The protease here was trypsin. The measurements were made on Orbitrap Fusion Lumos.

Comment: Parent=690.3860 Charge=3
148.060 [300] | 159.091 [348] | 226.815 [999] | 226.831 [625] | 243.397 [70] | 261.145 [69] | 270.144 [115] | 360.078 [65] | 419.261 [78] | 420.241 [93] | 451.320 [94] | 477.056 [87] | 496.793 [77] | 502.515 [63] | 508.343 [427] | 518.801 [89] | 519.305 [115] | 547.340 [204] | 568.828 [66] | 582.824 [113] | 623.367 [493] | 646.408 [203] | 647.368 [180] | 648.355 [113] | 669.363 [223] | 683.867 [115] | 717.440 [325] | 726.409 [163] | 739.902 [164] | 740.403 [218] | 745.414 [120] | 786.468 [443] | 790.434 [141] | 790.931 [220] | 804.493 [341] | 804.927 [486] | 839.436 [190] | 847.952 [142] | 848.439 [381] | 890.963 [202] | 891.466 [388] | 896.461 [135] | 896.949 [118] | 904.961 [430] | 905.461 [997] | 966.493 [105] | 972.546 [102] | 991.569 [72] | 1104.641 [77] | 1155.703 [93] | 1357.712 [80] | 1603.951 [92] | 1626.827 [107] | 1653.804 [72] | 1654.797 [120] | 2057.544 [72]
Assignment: (+304.21)-LEVASWLEDVDGK(+304.21), high
Mods: a TMTpro tag on the N-terminus and a TMTpro tag on K13; Matched intensity: 26%; Bond coverage: 8 of 12; Observed mass: 2068.136 Da; Order not fixed by the main ion series: L1-E2, W6-L7, E8-V10
Assignments: imm. W = 159.091 | y1 = 451.320 | y2 = 508.343 | b2 = 547.340 | y3 = 623.367 | b3 = 646.408 | b4 = 717.440 | b5-H2O = 786.468 | b5 = 804.493 | y6 = 966.493 | b6-H2O = 972.546